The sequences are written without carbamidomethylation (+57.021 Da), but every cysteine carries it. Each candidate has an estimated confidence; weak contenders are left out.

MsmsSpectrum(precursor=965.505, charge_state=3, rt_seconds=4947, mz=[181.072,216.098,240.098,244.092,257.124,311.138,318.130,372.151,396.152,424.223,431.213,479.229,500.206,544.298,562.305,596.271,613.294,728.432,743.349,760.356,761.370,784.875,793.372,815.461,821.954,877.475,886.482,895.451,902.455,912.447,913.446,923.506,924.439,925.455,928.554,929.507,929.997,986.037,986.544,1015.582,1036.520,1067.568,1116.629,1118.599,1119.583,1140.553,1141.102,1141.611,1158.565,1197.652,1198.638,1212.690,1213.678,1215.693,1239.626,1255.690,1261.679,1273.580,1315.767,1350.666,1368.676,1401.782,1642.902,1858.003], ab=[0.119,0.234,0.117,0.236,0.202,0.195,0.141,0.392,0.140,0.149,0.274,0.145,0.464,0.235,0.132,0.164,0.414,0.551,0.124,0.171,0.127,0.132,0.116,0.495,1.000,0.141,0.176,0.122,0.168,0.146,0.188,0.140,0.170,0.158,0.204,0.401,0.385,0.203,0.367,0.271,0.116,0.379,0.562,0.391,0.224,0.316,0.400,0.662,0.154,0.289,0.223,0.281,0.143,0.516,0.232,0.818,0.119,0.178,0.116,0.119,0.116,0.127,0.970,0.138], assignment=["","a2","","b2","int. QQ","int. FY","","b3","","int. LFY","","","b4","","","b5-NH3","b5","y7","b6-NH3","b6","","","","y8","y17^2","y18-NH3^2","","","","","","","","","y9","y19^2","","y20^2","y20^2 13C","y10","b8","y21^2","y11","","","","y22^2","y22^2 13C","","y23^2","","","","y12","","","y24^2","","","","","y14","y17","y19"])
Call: NEQQLFYISQPGSSVVTSLSPGEAVKK via the M+1 peak 0.90
Bond coverage: 15 of 26
Source protein: Double-strand break repair protein MRE11 (MRE11, P49959)
Species: Homo sapiens
Residues the ladder does not order: N1-E2, S9-Q10, P11-S13, S14-V15, P21-K27

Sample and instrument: Sample organism: Homo sapiens. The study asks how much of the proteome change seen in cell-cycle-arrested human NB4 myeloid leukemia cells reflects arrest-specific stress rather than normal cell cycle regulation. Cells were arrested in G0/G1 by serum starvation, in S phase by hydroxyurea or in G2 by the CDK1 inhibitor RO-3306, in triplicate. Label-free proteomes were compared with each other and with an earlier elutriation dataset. The sample: strain: NB4; material: cells; medium: RPMI-1640; method: label-free nanoLC-MS/MS, Q Exactive, Top10 HCD. The proteins were cleaved with trypsin. Dissociation method: HCD.